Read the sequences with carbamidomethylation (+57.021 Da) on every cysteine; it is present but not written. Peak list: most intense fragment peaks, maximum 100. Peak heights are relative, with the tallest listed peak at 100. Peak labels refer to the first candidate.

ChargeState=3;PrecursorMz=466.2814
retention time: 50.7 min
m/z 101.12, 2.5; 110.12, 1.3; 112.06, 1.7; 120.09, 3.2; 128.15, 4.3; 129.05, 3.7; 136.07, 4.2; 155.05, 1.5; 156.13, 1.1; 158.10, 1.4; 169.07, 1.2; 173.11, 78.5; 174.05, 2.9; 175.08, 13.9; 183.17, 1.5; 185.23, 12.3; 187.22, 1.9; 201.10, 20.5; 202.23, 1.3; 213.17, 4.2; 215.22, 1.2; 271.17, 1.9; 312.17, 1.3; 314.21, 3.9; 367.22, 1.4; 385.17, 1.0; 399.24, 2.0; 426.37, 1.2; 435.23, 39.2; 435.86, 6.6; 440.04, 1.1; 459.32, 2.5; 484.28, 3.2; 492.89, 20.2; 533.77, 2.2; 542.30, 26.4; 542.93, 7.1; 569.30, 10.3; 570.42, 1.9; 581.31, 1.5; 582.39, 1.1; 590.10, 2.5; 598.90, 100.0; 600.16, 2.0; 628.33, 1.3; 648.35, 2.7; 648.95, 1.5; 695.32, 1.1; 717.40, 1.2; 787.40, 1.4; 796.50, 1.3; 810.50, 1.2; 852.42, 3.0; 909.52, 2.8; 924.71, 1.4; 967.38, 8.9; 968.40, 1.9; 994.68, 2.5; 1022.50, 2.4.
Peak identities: 598.90: y11++, 173.11: a2, 435.23: y8++, 542.30: y10++, 201.10: b2, 492.89: y9++, 175.08: y1, 569.30: y5, 967.38: y9-NH3, 314.21: b3, 852.42: y8-NH3, 648.35: y12++, 968.40: y9-NH3 isotope, 570.42: y5 isotope
Peptide call: TVLVDGSRPAILR - 99%
Mods: none | Monoisotopic mass: 1395.8198 Da | Precursor error: +1.8 ppm | Share of listed intensity explained: 75% | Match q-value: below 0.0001 | Source protein: Uncharacterized protein (SPN3US_0176, G5DER9) | Organism: Salmonella phage | Observed mass: 1395.822 Da | Order not shown by the fragments: G6-R8, P9-L12

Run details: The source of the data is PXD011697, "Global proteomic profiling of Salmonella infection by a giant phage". Material from Salmonella phage SPN3US was analysed. Recorded for this sample: material: cells; medium: M9CA medium with glucose. Protease: trypsin. These spectra were measured on Orbitrap Fusion Lumos. The fragment scans are low resolution (about ±0.5 m/z).